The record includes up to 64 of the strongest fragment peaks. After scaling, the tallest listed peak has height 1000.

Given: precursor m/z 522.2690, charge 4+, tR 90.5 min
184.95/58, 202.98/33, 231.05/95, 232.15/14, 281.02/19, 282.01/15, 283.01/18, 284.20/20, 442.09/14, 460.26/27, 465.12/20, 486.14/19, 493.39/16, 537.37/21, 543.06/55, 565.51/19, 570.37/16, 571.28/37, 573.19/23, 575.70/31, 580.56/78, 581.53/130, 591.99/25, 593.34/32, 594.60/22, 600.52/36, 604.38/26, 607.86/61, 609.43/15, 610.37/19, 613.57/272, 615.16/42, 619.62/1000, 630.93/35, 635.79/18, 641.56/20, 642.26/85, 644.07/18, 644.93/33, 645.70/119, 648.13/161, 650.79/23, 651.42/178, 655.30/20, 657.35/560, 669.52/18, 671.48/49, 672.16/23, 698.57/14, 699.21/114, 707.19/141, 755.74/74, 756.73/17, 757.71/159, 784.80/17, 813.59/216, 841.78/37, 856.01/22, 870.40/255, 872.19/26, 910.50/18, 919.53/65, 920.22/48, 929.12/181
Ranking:
#1 DDGGDLTALVHERHPELLV | high, 99%
Chemical formula: C90H144N26O31
Calculated monoisotopic mass: 2085.0491 Da
Explained intensity: 43%
Bonds covered: 3 of 18
From protein: Adenosylhomocysteinase (pi047, O13639)
Residues: 131-149
Organism: Schizosaccharomyces pombe
Stretches of unproven order: D1-L6, T7-A8, L9-L18
Assignments: a2 202.98; y2 or b2 231.05; b6 573.19; y15^3 or b16^3 581.53; y17^3 or b17^3 619.62; b18^3 657.35; y11^2 671.48; y6 or y12^2 707.19; y13^2 757.71

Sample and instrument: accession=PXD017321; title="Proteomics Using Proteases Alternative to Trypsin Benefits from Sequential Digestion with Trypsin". Source species: Schizosaccharomyces pombe OY26. The sample: strain: oy26; material: whole cell lysate; extract: in-gel digest with AspN. Proteins were digested with Asp-N. Spectra were recorded on LTQ Orbitrap Elite using CID fragmentation. Fragment tolerance: 0.5 m/z.